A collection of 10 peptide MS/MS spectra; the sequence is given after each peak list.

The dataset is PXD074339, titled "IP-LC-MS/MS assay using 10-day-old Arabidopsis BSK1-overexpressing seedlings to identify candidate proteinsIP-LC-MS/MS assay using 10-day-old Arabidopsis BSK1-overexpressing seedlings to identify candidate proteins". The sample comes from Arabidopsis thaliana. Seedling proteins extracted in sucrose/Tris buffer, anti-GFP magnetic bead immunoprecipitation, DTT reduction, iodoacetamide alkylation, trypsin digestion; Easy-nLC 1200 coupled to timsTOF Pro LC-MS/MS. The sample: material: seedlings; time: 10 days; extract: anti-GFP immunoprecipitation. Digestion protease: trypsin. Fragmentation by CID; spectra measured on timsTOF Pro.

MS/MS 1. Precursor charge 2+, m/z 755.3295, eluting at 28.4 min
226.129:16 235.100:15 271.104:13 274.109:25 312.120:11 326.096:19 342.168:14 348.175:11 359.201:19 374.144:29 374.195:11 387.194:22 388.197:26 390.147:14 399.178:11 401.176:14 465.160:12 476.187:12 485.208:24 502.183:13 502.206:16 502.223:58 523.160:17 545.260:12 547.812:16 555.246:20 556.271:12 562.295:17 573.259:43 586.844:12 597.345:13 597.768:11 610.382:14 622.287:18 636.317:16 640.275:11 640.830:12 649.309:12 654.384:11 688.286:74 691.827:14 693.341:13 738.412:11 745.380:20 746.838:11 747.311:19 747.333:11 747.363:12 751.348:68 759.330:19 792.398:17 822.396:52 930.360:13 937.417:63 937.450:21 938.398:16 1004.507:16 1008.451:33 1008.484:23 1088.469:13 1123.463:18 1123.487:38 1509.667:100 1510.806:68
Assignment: TGDLDADADSLTC[Carbamidomethyl]R (firm)
Precursor mass error: +2.1 ppm
Assigned peaks:
226.129 16 unknown
235.100 15 unknown
271.104 13 unknown
274.109 25 b3
312.120 11 unknown
326.096 19 unknown
342.168 14 unknown
348.175 11 unknown
359.201 19 unknown
374.144 29 unknown
374.195 11 unknown
387.194 22 b4
388.197 26 unknown
390.147 14 unknown
399.178 11 unknown
401.176 14 unknown
465.160 12 unknown
476.187 12 unknown
485.208 24 unknown
502.183 13 unknown
502.206 16 unknown
502.223 58 b5
523.160 17 unknown
545.260 12 a6
547.812 16 unknown
555.246 20 b6-H2O
556.271 12 unknown
562.295 17 unknown
573.259 43 b6
586.844 12 unknown
597.345 13 unknown
597.768 11 unknown
610.382 14 unknown
622.287 18 unknown
636.317 16 y5
640.275 11 unknown
640.830 12 unknown
649.309 12 unknown
654.384 11 unknown
688.286 74 b7
691.827 14 unknown
693.341 13 unknown
738.412 11 unknown
745.380 20 unknown
746.838 11 parent-NH3²⁺
747.311 19 unknown
747.333 11 parent-NH3²⁺ 13C
747.363 12 unknown
751.348 68 y6
759.330 19 b8
792.398 17 unknown
822.396 52 y7
930.360 13 unknown
937.417 63 y8
937.450 21 unknown
938.398 16 unknown
1004.507 16 unknown
1008.451 33 y9
1008.484 23 unknown
1088.469 13 unknown
1123.463 18 y10
1123.487 38 unknown
1509.667 100 parent
1510.806 68 unknown

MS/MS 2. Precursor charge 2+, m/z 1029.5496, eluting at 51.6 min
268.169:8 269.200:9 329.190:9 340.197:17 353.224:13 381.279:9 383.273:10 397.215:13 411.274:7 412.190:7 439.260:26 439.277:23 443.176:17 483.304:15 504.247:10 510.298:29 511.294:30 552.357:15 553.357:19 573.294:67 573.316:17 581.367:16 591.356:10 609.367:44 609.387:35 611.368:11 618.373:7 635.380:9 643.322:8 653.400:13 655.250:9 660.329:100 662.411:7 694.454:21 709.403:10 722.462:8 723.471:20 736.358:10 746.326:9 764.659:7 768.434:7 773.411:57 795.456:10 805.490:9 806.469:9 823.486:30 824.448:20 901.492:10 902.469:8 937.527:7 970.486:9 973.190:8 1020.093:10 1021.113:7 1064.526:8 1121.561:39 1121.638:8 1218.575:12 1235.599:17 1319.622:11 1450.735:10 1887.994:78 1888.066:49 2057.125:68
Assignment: GLPLEVITNGYQISPEEAK (firm)
Precursor mass error: +8.0 ppm
Assigned peaks:
268.169 8 b3
269.200 9 unknown
329.190 9 y3-H2O
340.197 17 unknown
353.224 13 unknown
381.279 9 unknown
383.273 10 unknown
397.215 13 unknown
411.274 7 unknown
412.190 7 unknown
439.260 26 int. PLEV
439.277 23 unknown
443.176 17 unknown
483.304 15 unknown
504.247 10 unknown
510.298 29 b5
511.294 30 unknown
552.357 15 unknown
553.357 19 unknown
573.294 67 y5
573.316 17 unknown
581.367 16 unknown
591.356 10 b6-H2O
609.367 44 b6
609.387 35 unknown
611.368 11 unknown
618.373 7 unknown
635.380 9 unknown
643.322 8 unknown
653.400 13 unknown
655.250 9 unknown
660.329 100 y6
662.411 7 unknown
694.454 21 a7
709.403 10 unknown
722.462 8 b7
723.471 20 unknown
736.358 10 unknown
746.326 9 unknown
764.659 7 unknown
768.434 7 unknown
773.411 57 y7
795.456 10 unknown
805.490 9 b8-H2O
806.469 9 unknown
823.486 30 unknown
824.448 20 unknown
901.492 10 unknown
902.469 8 unknown
937.527 7 unknown
970.486 9 unknown
973.190 8 unknown
1020.093 10 unknown
1021.113 7 unknown
1064.526 8 y9
1121.561 39 y10
1121.638 8 unknown
1218.575 12 y11-NH3
1235.599 17 y11
1319.622 11 y12-NH3
1450.735 10 unknown
1887.994 78 y17
1888.066 49 unknown
2057.125 68 unknown

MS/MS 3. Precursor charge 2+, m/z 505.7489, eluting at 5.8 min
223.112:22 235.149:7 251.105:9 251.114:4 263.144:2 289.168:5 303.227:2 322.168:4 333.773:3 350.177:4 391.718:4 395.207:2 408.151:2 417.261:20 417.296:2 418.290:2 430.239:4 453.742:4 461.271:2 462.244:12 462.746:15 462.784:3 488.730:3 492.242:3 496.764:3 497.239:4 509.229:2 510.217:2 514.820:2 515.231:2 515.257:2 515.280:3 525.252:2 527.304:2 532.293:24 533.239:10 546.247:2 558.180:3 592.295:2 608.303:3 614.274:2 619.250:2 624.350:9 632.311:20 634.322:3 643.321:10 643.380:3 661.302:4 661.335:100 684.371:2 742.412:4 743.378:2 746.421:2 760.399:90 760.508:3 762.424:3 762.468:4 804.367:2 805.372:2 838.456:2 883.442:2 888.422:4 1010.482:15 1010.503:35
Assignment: SYVEDNRK (good)
Precursor mass error: +0.4 ppm
Assigned peaks:
223.112 22 a2
235.149 7 int. YV-CO
251.105 9 b2
251.114 4 unknown
263.144 2 int. YV
289.168 5 unknown
303.227 2 unknown
322.168 4 y5-H2O²⁺
333.773 3 unknown
350.177 4 b3
391.718 4 unknown
395.207 2 unknown
408.151 2 unknown
417.261 20 y3
417.296 2 unknown
418.290 2 unknown
430.239 4 unknown
453.742 4 unknown
461.271 2 unknown
462.244 12 y7²⁺
462.746 15 unknown
462.784 3 unknown
488.730 3 unknown
492.242 3 unknown
496.764 3 unknown
497.239 4 parent-NH3²⁺
509.229 2 unknown
510.217 2 unknown
514.820 2 unknown
515.231 2 unknown
515.257 2 y4-NH3
515.280 3 unknown
525.252 2 unknown
527.304 2 unknown
532.293 24 y4
533.239 10 unknown
546.247 2 unknown
558.180 3 unknown
592.295 2 unknown
608.303 3 unknown
614.274 2 unknown
619.250 2 unknown
624.350 9 unknown
632.311 20 unknown
634.322 3 unknown
643.321 10 y5-H2O
643.380 3 unknown
661.302 4 unknown
661.335 100 y5
684.371 2 unknown
742.412 4 unknown
743.378 2 y6-NH3
746.421 2 unknown
760.399 90 y6
760.508 3 unknown
762.424 3 unknown
762.468 4 unknown
804.367 2 unknown
805.372 2 unknown
838.456 2 unknown
883.442 2 unknown
888.422 4 unknown
1010.482 15 unknown
1010.503 35 parent

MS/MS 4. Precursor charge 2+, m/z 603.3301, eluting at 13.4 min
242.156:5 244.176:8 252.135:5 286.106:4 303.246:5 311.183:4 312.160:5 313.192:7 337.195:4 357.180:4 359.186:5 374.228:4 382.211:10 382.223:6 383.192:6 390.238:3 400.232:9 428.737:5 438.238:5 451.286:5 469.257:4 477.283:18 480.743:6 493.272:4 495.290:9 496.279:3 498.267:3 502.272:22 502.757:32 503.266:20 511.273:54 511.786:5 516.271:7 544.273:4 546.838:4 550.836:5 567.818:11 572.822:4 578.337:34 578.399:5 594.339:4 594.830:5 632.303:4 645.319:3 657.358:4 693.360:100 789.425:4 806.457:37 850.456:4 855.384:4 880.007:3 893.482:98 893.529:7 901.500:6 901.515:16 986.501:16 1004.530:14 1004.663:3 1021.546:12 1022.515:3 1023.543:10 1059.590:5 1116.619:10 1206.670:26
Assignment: ALQSIDTSSKR (firm)
Precursor mass error: +3.7 ppm
Assigned peaks:
242.156 5 unknown
244.176 8 unknown
252.135 5 unknown
286.106 4 unknown
303.246 5 unknown
311.183 4 unknown
312.160 5 unknown
313.192 7 b3
337.195 4 unknown
357.180 4 unknown
359.186 5 unknown
374.228 4 unknown
382.211 10 b4-H2O
382.223 6 unknown
383.192 6 b4-NH3
390.238 3 unknown
400.232 9 b4
428.737 5 unknown
438.238 5 y8-H2O²⁺
451.286 5 unknown
469.257 4 unknown
477.283 18 y4
480.743 6 unknown
493.272 4 unknown
495.290 9 b5-H2O
496.279 3 b5-NH3
498.267 3 unknown
502.272 22 y9-H2O²⁺
502.757 32 y9-NH3²⁺
503.266 20 unknown
511.273 54 y9²⁺
511.786 5 unknown
516.271 7 b10²⁺
544.273 4 unknown
546.838 4 unknown
550.836 5 unknown
567.818 11 y10²⁺
572.822 4 unknown
578.337 34 y5
578.399 5 unknown
594.339 4 parent-H2O²⁺
594.830 5 parent-NH3²⁺
632.303 4 unknown
645.319 3 unknown
657.358 4 unknown
693.360 100 y6
789.425 4 y7-NH3
806.457 37 y7
850.456 4 unknown
855.384 4 unknown
880.007 3 unknown
893.482 98 y8
893.529 7 unknown
901.500 6 unknown
901.515 16 unknown
986.501 16 unknown
1004.530 14 y9-NH3
1004.663 3 unknown
1021.546 12 y9
1022.515 3 unknown
1023.543 10 unknown
1059.590 5 unknown
1116.619 10 y10-H2O
1206.670 26 unknown

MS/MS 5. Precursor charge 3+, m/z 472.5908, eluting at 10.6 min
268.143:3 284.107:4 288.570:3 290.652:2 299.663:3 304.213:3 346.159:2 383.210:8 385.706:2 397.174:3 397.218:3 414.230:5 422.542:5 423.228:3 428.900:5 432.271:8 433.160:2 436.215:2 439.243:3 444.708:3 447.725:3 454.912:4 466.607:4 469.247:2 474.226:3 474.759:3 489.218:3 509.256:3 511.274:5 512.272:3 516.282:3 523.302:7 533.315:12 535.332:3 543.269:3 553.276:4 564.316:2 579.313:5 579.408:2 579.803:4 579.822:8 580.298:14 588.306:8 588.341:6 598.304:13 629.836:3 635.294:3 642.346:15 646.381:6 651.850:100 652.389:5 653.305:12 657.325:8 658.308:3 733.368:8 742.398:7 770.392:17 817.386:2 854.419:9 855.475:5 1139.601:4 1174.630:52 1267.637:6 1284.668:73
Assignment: LQERENLTEKR (firm)
Precursor mass error: -1.6 ppm
Assigned peaks:
268.143 3 unknown
284.107 4 unknown
288.570 3 unknown
290.652 2 unknown
299.663 3 unknown
304.213 3 unknown
346.159 2 unknown
383.210 8 unknown
385.706 2 b6²⁺
397.174 3 unknown
397.218 3 unknown
414.230 5 unknown
422.542 5 unknown
423.228 3 unknown
428.900 5 unknown
432.271 8 y3
433.160 2 unknown
436.215 2 unknown
439.243 3 unknown
444.708 3 unknown
447.725 3 unknown
454.912 4 unknown
466.607 4 unknown
469.247 2 unknown
474.226 3 unknown
474.759 3 unknown
489.218 3 unknown
509.256 3 unknown
511.274 5 unknown
512.272 3 unknown
516.282 3 y4-NH3
523.302 7 y8²⁺
533.315 12 y4
535.332 3 unknown
543.269 3 unknown
553.276 4 unknown
564.316 2 unknown
579.313 5 y9-NH3²⁺
579.408 2 unknown
579.803 4 unknown
579.822 8 unknown
580.298 14 unknown
588.306 8 unknown
588.341 6 unknown
598.304 13 unknown
629.836 3 unknown
635.294 3 unknown
642.346 15 unknown
646.381 6 y5
651.850 100 y10²⁺
652.389 5 unknown
653.305 12 unknown
657.325 8 unknown
658.308 3 unknown
733.368 8 unknown
742.398 7 a6
770.392 17 b6
817.386 2 unknown
854.419 9 unknown
855.475 5 unknown
1139.601 4 unknown
1174.630 52 y9
1267.637 6 unknown
1284.668 73 y10-H2O

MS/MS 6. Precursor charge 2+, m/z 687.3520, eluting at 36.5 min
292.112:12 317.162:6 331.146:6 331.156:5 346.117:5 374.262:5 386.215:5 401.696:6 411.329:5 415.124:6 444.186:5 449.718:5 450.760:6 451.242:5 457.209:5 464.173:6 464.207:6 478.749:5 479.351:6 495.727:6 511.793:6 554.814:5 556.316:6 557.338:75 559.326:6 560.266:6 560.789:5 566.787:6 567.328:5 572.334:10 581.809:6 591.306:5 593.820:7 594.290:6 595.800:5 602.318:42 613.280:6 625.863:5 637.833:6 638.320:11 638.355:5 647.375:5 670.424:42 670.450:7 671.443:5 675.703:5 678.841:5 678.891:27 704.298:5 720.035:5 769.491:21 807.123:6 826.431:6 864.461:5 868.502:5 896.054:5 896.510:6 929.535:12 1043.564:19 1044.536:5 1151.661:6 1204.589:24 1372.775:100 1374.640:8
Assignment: VAC[Carbamidomethyl]NC[Carbamidomethyl]VLPEIAK (good)
Precursor mass error: +3.7 ppm
Assigned peaks:
292.112 12 unknown
317.162 6 unknown
331.146 6 b3
331.156 5 unknown
346.117 5 unknown
374.262 5 unknown
386.215 5 unknown
401.696 6 unknown
411.329 5 unknown
415.124 6 unknown
444.186 5 unknown
449.718 5 unknown
450.760 6 unknown
451.242 5 unknown
457.209 5 unknown
464.173 6 unknown
464.207 6 unknown
478.749 5 unknown
479.351 6 unknown
495.727 6 unknown
511.793 6 unknown
554.814 5 unknown
556.316 6 unknown
557.338 75 y5
559.326 6 unknown
560.266 6 unknown
560.789 5 unknown
566.787 6 unknown
567.328 5 unknown
572.334 10 unknown
581.809 6 unknown
591.306 5 unknown
593.820 7 unknown
594.290 6 unknown
595.800 5 unknown
602.318 42 unknown
613.280 6 unknown
625.863 5 unknown
637.833 6 y11²⁺
638.320 11 unknown
638.355 5 unknown
647.375 5 unknown
670.424 42 y6
670.450 7 unknown
671.443 5 unknown
675.703 5 unknown
678.841 5 parent-NH3²⁺
678.891 27 unknown
704.298 5 b6
720.035 5 unknown
769.491 21 y7
807.123 6 unknown
826.431 6 unknown
864.461 5 unknown
868.502 5 unknown
896.054 5 unknown
896.510 6 unknown
929.535 12 y8
1043.564 19 y9
1044.536 5 unknown
1151.661 6 unknown
1204.589 24 unknown
1372.775 100 unknown
1374.640 8 unknown

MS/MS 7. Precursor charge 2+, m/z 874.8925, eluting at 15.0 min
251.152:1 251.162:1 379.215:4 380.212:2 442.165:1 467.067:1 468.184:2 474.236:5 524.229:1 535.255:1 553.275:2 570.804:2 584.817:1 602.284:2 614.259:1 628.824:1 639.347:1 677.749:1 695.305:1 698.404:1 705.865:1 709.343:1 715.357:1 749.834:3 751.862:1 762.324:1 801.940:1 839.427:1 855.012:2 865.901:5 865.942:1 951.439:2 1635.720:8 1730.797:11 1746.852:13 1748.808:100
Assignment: LHQSSSSAFSDQPSDR (good)
Precursor mass error: -3.3 ppm
Assigned peaks:
251.152 1 b2
251.162 1 unknown
379.215 4 b3
380.212 2 unknown
442.165 1 unknown
467.067 1 unknown
468.184 2 unknown
474.236 5 y4
524.229 1 unknown
535.255 1 b5-H2O
553.275 2 b5
570.804 2 unknown
584.817 1 unknown
602.284 2 y5
614.259 1 unknown
628.824 1 unknown
639.347 1 unknown
677.749 1 unknown
695.305 1 unknown
698.404 1 unknown
705.865 1 unknown
709.343 1 b7-H2O
715.357 1 unknown
749.834 3 y14²⁺
751.862 1 unknown
762.324 1 unknown
801.940 1 unknown
839.427 1 unknown
855.012 2 unknown
865.901 5 parent-H2O²⁺
865.942 1 unknown
951.439 2 y8
1635.720 8 y15
1730.797 11 unknown
1746.852 13 unknown
1748.808 100 parent

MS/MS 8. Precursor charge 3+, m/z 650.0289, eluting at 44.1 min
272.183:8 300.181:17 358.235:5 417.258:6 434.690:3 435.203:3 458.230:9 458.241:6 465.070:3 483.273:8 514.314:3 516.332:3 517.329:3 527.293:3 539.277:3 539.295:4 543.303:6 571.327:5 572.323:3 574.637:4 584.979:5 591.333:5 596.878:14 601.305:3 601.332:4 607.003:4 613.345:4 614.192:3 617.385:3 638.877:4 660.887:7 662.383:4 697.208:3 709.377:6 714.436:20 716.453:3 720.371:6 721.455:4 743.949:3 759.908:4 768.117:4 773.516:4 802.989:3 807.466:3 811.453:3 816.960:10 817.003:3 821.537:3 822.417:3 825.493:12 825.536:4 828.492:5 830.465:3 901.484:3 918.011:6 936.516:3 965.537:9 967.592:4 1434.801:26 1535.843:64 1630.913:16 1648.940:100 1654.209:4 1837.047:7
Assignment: LWITNEIIHNPTVNKR (firm)
Precursor mass error: -2.1 ppm
Assigned peaks:
272.183 8 unknown
300.181 17 unknown
358.235 5 unknown
417.258 6 y3
434.690 3 unknown
435.203 3 unknown
458.230 9 int. ITNE
458.241 6 unknown
465.070 3 unknown
483.273 8 y8²⁺
514.314 3 b4
516.332 3 y4
517.329 3 unknown
527.293 3 unknown
539.277 3 unknown
539.295 4 unknown
543.303 6 unknown
571.327 5 unknown
572.323 3 unknown
574.637 4 unknown
584.979 5 unknown
591.333 5 unknown
596.878 14 unknown
601.305 3 unknown
601.332 4 unknown
607.003 4 unknown
613.345 4 unknown
614.192 3 unknown
617.385 3 y5
638.877 4 unknown
660.887 7 y11²⁺
662.383 4 unknown
697.208 3 unknown
709.377 6 unknown
714.436 20 y6
716.453 3 unknown
720.371 6 unknown
721.455 4 unknown
743.949 3 unknown
759.908 4 y13-NH3²⁺
768.117 4 unknown
773.516 4 unknown
802.989 3 unknown
807.466 3 unknown
811.453 3 y7-NH3
816.960 10 unknown
817.003 3 unknown
821.537 3 unknown
822.417 3 unknown
825.493 12 unknown
825.536 4 unknown
828.492 5 unknown
830.465 3 unknown
901.484 3 unknown
918.011 6 y15²⁺
936.516 3 unknown
965.537 9 y8
967.592 4 unknown
1434.801 26 y12
1535.843 64 y13
1630.913 16 y14-H2O
1648.940 100 y14
1654.209 4 unknown
1837.047 7 unknown

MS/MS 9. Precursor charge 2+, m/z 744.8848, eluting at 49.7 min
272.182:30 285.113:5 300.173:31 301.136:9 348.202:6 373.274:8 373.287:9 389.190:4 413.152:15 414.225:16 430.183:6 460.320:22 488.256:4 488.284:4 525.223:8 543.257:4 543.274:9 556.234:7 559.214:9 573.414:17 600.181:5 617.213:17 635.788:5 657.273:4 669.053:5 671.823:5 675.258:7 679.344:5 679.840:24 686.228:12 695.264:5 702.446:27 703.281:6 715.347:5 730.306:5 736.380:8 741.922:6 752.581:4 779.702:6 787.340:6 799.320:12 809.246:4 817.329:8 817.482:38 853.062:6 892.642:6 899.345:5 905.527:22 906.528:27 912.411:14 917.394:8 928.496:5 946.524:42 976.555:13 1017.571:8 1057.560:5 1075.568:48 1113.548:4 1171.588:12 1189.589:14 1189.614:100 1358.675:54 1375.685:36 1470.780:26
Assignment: IWNEEDELSILK (firm)
Precursor mass error: +2.9 ppm
Assigned peaks:
272.182 30 a2
285.113 5 unknown
300.173 31 b2
301.136 9 unknown
348.202 6 unknown
373.274 8 unknown
373.287 9 y3
389.190 4 unknown
413.152 15 unknown
414.225 16 b3
430.183 6 unknown
460.320 22 y4
488.256 4 unknown
488.284 4 unknown
525.223 8 unknown
543.257 4 b4
543.274 9 unknown
556.234 7 unknown
559.214 9 unknown
573.414 17 y5
600.181 5 unknown
617.213 17 unknown
635.788 5 unknown
657.273 4 unknown
669.053 5 unknown
671.823 5 unknown
675.258 7 unknown
679.344 5 y11-H2O²⁺
679.840 24 y11-NH3²⁺
686.228 12 unknown
695.264 5 unknown
702.446 27 y6
703.281 6 unknown
715.347 5 unknown
730.306 5 unknown
736.380 8 parent-NH3²⁺
741.922 6 unknown
752.581 4 unknown
779.702 6 unknown
787.340 6 b6
799.320 12 unknown
809.246 4 unknown
817.329 8 unknown
817.482 38 y7
853.062 6 unknown
892.642 6 unknown
899.345 5 b7-NH3
905.527 22 unknown
906.528 27 unknown
912.411 14 unknown
917.394 8 unknown
928.496 5 y8-H2O
946.524 42 y8
976.555 13 unknown
1017.571 8 unknown
1057.560 5 y9-H2O
1075.568 48 y9
1113.548 4 unknown
1171.588 12 y10-H2O
1189.589 14 y10
1189.614 100 unknown
1358.675 54 y11-NH3
1375.685 36 y11
1470.780 26 unknown

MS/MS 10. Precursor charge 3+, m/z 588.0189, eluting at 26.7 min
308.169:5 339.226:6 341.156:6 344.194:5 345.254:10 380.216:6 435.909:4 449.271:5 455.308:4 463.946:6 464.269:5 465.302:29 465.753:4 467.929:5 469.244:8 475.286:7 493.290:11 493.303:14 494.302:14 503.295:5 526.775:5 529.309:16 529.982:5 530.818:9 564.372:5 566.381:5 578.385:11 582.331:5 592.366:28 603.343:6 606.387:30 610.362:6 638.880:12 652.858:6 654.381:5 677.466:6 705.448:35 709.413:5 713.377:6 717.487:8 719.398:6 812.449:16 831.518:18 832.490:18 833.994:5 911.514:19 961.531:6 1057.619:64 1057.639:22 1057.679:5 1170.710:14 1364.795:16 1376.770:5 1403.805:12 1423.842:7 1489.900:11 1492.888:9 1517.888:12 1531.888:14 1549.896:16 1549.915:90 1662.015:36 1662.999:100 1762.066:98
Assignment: VLGKGHLPENKPFVVK (firm)
Precursor mass error: +2.7 ppm
Assigned peaks:
308.169 5 unknown
339.226 6 unknown
341.156 6 unknown
344.194 5 unknown
345.254 10 y3
380.216 6 unknown
435.909 4 unknown
449.271 5 unknown
455.308 4 b5
463.946 6 unknown
464.269 5 unknown
465.302 29 unknown
465.753 4 unknown
467.929 5 unknown
469.244 8 int. PENK
475.286 7 unknown
493.290 11 unknown
493.303 14 unknown
494.302 14 unknown
503.295 5 unknown
526.775 5 unknown
529.309 16 y9²⁺
529.982 5 unknown
530.818 9 unknown
564.372 5 a6
566.381 5 unknown
578.385 11 unknown
582.331 5 unknown
592.366 28 b6
603.343 6 unknown
606.387 30 unknown
610.362 6 unknown
638.880 12 unknown
652.858 6 unknown
654.381 5 y11²⁺
677.466 6 unknown
705.448 35 b7
709.413 5 b13²⁺
713.377 6 int. PENKPF
717.487 8 y6
719.398 6 unknown
812.449 16 unknown
831.518 18 y7
832.490 18 unknown
833.994 5 unknown
911.514 19 unknown
961.531 6 unknown
1057.619 64 y9
1057.639 22 unknown
1057.679 5 unknown
1170.710 14 y10
1364.795 16 y12
1376.770 5 unknown
1403.805 12 unknown
1423.842 7 unknown
1489.900 11 unknown
1492.888 9 y13
1517.888 12 unknown
1531.888 14 y14-H2O
1549.896 16 y14
1549.915 90 unknown
1662.015 36 unknown
1662.999 100 y15
1762.066 98 parent